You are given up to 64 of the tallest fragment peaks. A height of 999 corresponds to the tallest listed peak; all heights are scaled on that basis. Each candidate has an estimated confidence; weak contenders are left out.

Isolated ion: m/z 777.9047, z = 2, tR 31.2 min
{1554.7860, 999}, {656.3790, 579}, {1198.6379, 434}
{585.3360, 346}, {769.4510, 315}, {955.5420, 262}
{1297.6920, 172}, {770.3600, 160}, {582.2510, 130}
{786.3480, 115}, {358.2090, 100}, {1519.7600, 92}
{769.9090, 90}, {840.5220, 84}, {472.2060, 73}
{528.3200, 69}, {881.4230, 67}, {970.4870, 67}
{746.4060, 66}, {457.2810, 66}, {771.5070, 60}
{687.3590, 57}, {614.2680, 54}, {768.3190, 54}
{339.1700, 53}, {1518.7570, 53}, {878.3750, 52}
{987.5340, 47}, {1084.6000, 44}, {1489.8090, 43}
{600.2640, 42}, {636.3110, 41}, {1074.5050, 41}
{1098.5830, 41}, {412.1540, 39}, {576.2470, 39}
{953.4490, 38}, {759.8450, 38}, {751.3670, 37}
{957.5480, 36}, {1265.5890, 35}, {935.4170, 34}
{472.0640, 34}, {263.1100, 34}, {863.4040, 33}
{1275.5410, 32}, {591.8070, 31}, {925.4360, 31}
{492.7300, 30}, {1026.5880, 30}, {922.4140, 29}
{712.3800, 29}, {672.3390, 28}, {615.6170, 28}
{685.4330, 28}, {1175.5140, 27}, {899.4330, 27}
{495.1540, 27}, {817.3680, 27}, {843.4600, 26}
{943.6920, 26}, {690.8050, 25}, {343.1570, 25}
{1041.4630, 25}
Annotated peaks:
339.1700 → b3-H2O
358.2090 → y3
457.2810 → y4
472.2060 → b4
528.3200 → y5
582.2510 → b5-H2O
585.3360 → y6
600.2640 → b5
656.3790 → y7
768.3190 → b6-H2O
769.4510 → y8
786.3480 → b6
881.4230 → b7-H2O
899.4330 → b7
953.4490 → b8-NH3
955.5420 → y9
970.4870 → b8
1198.6379 → y11
1297.6920 → y12
Proposed peptide: EQVDQWLAGAVNPK (99%)
Mods: none; Molecular formula: C69H107N19O22; Calculated mass: 1553.7838 Da; Intensity explained: 51%; Neutral mass: 1553.795 Da; Order not fixed by the main ion series: E1-Q2, N12-K14

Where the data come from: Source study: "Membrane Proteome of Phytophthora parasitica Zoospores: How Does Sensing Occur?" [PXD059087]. The sample under study is from Phytophthora nicotianae. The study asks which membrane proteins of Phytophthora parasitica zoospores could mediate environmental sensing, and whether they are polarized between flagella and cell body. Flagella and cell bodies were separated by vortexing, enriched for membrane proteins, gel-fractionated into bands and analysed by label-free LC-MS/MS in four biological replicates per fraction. Sample conditions: material: zoospore flagella membrane fraction; time: zoospore stage; medium: V8 liquid medium, then 2% water agar for 7 days, zoospores released in water; extract: membrane-enriched (Mem-PER), SDS-PAGE gel band in-gel tryptic digest. The peptides result from digestion with trypsin. Spectra from timsTOF Pro.